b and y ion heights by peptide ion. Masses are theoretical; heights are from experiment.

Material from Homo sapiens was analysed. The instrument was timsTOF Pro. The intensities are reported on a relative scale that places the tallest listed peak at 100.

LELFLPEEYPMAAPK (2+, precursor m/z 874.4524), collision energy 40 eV
243.134|47 <b2>
244.166|11 <y2>
315.203|6 <y3>
356.218|52 <b3>
386.240|13 <y4>
503.286|97 <b4>
517.280|13 <y5>
614.333|25 <y6>
616.370|41 <b5>
713.423|3 <b6>
777.396|20 <y7>
842.466|17 <b7>
906.439|11 <y8>
971.508|7 <b8>
1035.482|15 <y9>
1132.534|100 <y10>
1134.572|5 <b9>
1245.618|5 <y11>
1392.687|6 <y12>

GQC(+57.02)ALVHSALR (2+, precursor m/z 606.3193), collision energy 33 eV
346.118|30 <b3>
359.240|49 <y3>
417.155|18 <b4>
446.272|45 <y4>
530.239|24 <b5>
583.331|75 <y5>
629.308|37 <b6>
682.399|100 <y6>
766.366|8 <b7>
795.484|7 <y7>
853.398|7 <b8>
866.521|27 <y8>
924.436|13 <b9>
1026.551|26 <y9>

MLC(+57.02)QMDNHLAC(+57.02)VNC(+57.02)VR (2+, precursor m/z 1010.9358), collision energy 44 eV
274.187|33 <y2>
405.162|84 <b3>
533.221|16 <b4>
548.261|13 <y4>
647.329|16 <y5>
779.288|14 <b6>
807.360|33 <y6>
878.397|100 <y7>
1128.540|13 <y9>
1242.583|26 <y10>
1616.709|63 <y13>

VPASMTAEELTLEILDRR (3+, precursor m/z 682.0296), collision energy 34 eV
268.166|12 <b3>
331.220|27 <y2>
336.711|12 <y5^2+>
355.198|3 <b4>
446.247|3 <y3>
457.775|21 <y7^2+>
486.238|4 <b5>
508.298|16 <y8^2+>
559.331|22 <y4>
564.840|18 <y9^2+>
587.286|7 <b6>
629.362|23 <y10^2+>
658.323|8 <b7>
672.415|8 <y5>
693.883|27 <y11^2+>
729.402|53 <y12^2+>
779.925|75 <y13^2+>
787.365|3 <b8>
801.458|16 <y6>
845.446|25 <y14^2+>
888.962|64 <y15^2+>
914.542|21 <y7>
916.408|11 <b9>
924.480|100 <y16^2+>
973.007|14 <y17^2+>
1015.589|9 <y8>
1029.492|11 <b10>

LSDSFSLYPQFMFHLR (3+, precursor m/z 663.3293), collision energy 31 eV
288.203|25 <y2>
316.150|26 <b3>
352.189|31 <y5^2+>
403.182|7 <b4>
425.262|18 <y3>
489.753|11 <y7^2+>
538.279|100 <y8^2+>
550.251|31 <b5>
572.330|25 <y4>
619.811|12 <y9^2+>
637.283|12 <b6>
676.353|24 <y10^2+>
703.371|32 <y5>
719.869|20 <y11^2+>
793.403|13 <y12^2+>
836.919|17 <y13^2+>
850.439|28 <y6>
894.432|11 <y14^2+>
913.430|5 <b8>
937.948|30 <y15^2+>
978.498|29 <y7>
1075.551|61 <y8>
1238.614|10 <y9>

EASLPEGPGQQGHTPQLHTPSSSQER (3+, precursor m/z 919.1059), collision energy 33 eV
288.119|100 <b3>
401.203|33 <b4>
514.741|21 <y9^2+>
519.252|42 <y4>
683.839|27 <y12^2+>
684.320|36 <b7>
790.369|44 <y7>
864.421|23 <b17^2+>
891.417|44 <y8>
987.972|87 <y18^2+>
1036.499|64 <y19^2+>
1065.010|28 <y20^2+>
1178.057|41 <y22^2+>
1278.115|28 <y24^2+>

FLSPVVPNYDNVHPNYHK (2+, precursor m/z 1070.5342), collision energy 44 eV
261.160|64 <b2>
445.245|14 <b4>
447.235|33 <y3>
544.313|71 <b5>
561.278|14 <y4>
643.381|83 <b6>
658.331|100 <y5>
795.390|31 <y6>
854.477|63 <b8>
1008.501|36 <y8>
1123.528|17 <y9>
1482.738|34 <b13>
1497.687|47 <y12>

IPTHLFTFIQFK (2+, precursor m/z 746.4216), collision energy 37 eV
294.181|23 <y2>
312.192|34 <b3>
422.240|76 <y3>
449.251|57 <b4>
535.324|100 <y4>
562.335|48 <b5>
682.392|38 <y5>
709.403|33 <b6>
783.440|35 <y6>
810.451|51 <b7>
930.508|55 <y7>
957.519|10 <b8>
1043.592|10 <y8>
1070.603|59 <b9>
1180.651|27 <y9>
1198.662|11 <b10>
1281.699|10 <y10>

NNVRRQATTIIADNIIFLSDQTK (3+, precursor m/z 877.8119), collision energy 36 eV
491.246|40 <y4>
578.278|33 <y5>
634.365|89 <b11^2+>
669.884|100 <b12^2+>
691.362|55 <y6>
727.397|76 <b13^2+>
784.419|25 <b14^2+>
838.430|32 <y7>
839.459|25 <b7>
840.961|27 <b15^2+>
951.515|39 <y8>
971.037|41 <b17^2+>
1027.579|51 <b18^2+>
1064.599|97 <y9>
1071.095|39 <b19^2+>
1128.608|24 <b20^2+>
1192.638|37 <b21^2+>
1243.161|59 <b22^2+>
1293.668|9 <y11>

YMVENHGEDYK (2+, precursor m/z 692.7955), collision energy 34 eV
295.111|37 <b2>
310.176|100 <y2>
394.180|9 <b3>
425.203|40 <y3>
523.222|35 <b4>
554.246|40 <y4>
611.267|68 <y5>
637.265|9 <b5>
748.326|21 <y6>
774.324|39 <b6>
862.369|37 <y7>
960.388|42 <b8>
991.412|69 <y8>
1075.415|28 <b9>
1090.480|46 <y9>
1221.521|8 <y10>

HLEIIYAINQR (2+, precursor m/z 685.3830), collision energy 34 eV
251.150|100 <b2>
303.178|7 <y2>
380.193|63 <b3>
417.220|41 <y3>
493.277|44 <b4>
601.342|24 <y5>
606.361|28 <b5>
764.405|35 <y6>
769.424|34 <b6>
840.461|6 <b7>
877.489|41 <y7>
990.573|22 <y8>
1119.616|33 <y9>
1232.700|40 <y10>

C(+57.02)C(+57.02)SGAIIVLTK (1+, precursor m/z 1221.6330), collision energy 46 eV
321.069|48 <b2>
408.101|18 <b3>
460.313|45 <y4>
536.159|40 <b5>
573.397|37 <y5>
649.243|97 <b6>
686.481|73 <y6>
762.327|63 <b7>
861.396|52 <b8>
974.480|39 <b9>
1075.527|100 <b10>

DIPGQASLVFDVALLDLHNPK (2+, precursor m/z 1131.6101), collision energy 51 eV
244.166|34 <y2>
358.208|100 <y3>
495.267|68 <y4>
511.251|56 <b5>
582.288|89 <b6>
608.352|74 <y5>
669.320|94 <b7>
723.378|42 <y6>
782.404|52 <b8>
836.462|65 <y7>
881.473|44 <b9>
949.547|55 <y8>
1020.584|37 <y9>
1028.541|16 <b10>
1119.652|23 <y10>
1234.679|19 <y11>
1242.636|19 <b12>
1313.674|35 <b13>
1381.747|82 <y12>
1480.816|34 <y13>

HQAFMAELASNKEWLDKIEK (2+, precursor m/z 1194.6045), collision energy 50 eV
389.239|78 <y3>
484.230|17 <b4>
517.334|58 <y4>
615.271|100 <b5>
745.445|36 <y6>
928.435|17 <b8>
999.472|16 <b9>
1188.662|31 <y9>
1389.737|44 <y11>